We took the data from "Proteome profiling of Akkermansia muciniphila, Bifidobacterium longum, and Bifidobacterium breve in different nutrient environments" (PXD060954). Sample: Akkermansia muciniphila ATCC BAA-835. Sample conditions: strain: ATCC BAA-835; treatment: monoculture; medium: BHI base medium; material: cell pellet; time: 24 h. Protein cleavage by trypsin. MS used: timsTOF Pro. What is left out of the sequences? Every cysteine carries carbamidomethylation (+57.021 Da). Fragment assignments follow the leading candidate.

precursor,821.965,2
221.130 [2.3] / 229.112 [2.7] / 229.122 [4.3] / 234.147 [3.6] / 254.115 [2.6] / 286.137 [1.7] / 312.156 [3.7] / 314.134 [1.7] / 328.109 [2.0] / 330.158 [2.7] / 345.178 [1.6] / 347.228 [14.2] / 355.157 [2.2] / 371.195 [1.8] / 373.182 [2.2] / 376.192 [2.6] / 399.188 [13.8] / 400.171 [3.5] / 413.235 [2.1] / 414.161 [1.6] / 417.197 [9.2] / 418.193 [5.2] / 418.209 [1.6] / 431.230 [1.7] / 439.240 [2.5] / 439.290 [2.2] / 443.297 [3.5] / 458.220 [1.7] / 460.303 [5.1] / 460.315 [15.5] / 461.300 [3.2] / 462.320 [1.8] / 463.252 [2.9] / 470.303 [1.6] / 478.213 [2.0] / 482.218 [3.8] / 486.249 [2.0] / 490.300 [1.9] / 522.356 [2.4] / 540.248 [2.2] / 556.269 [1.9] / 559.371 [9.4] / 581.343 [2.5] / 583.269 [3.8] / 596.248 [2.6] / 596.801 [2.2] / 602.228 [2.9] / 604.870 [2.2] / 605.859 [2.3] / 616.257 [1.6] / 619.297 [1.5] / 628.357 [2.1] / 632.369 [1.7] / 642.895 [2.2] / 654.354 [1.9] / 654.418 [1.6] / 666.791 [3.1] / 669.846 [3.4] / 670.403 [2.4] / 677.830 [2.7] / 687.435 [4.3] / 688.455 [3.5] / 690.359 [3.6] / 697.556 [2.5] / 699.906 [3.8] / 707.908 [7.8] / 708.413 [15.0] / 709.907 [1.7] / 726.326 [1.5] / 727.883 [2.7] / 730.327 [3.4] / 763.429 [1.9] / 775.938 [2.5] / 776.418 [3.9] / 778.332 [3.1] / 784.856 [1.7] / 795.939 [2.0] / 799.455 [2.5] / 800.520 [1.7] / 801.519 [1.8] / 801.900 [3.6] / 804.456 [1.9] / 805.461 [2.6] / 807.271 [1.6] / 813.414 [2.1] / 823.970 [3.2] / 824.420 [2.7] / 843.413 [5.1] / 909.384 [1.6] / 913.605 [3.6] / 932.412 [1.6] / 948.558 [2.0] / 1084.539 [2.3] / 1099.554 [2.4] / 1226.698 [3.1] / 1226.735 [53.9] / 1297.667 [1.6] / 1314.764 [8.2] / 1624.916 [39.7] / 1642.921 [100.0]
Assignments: 234.147 -> y(2) | 347.228 -> y(3) | 460.315 -> y(4) | 559.371 -> y(5) | 687.435 -> y(6) | 800.520 -> y(7) | 913.605 -> y(8) | 1226.735 -> y(11) | 707.908 -> y(13)(2+) | 229.122 -> b(2) | 417.197 -> b(4) | 730.327 -> b(7) | 843.413 -> b(8) | 1084.539 -> b(10) | 670.403 -> y(6)-NH3 | 604.870 -> y(11)-H2O(2+) | 763.429 -> y(14)-H2O(2+) | 312.156 -> b(3)-H2O | 399.188 -> b(4)-H2O | 583.269 -> b(6)-H2O | 1642.921 -> p | 286.137 -> int(TSP) | 314.134 -> int(PSE)
Hits:
1. VETSPSEIIQVLISK: 99%
Mods: none; Elemental formula: C73H127N17O25; Explained intensity: 53%; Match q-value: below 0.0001; Protein match: Pyruvate, phosphate dikinase (Amuc_1974, B2UNS1); Organism: Akkermansia muciniphila; Observed mass: 1641.915 Da; Order not shown by the fragments: V1-E2, T3-S4, P5-E7, S14-K15